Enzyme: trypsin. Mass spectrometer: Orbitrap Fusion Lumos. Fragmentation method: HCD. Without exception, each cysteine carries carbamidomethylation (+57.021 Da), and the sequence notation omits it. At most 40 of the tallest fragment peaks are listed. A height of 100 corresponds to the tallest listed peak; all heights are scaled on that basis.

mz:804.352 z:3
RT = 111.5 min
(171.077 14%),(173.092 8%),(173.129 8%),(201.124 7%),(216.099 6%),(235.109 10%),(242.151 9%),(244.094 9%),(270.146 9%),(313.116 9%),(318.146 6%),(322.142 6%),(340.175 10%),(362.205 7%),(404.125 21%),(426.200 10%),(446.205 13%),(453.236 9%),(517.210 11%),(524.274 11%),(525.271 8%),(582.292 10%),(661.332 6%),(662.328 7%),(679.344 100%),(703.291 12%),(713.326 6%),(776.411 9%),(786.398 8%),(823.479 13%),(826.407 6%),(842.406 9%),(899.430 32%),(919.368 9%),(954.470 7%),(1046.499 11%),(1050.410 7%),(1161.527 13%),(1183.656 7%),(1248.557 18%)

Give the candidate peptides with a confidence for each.
NECLWTDMLSN[+0.9840]FGYPGYQSK
Conf.: very strong

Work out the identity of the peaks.
173.092 is y3-NH3^2 | 173.129 is LS-CO internal | 201.124 is LS internal | 216.099 is a2 | 244.094 is b2 | 318.146 is GYP internal | 340.175 is y6^2 | 362.205 is y3 | 404.125 is b3 | 446.205 is PGYQ internal | 517.210 is b4 | 525.271 is y4 | 582.292 is y5 | 661.332 is y6-H2O | 679.344 is y6 | 703.291 is b5 | 842.406 is y7 | 899.430 is y8 | 919.368 is b7 | 1046.499 is y9 | 1050.410 is b8 | 1161.527 is y10 | 1248.557 is y11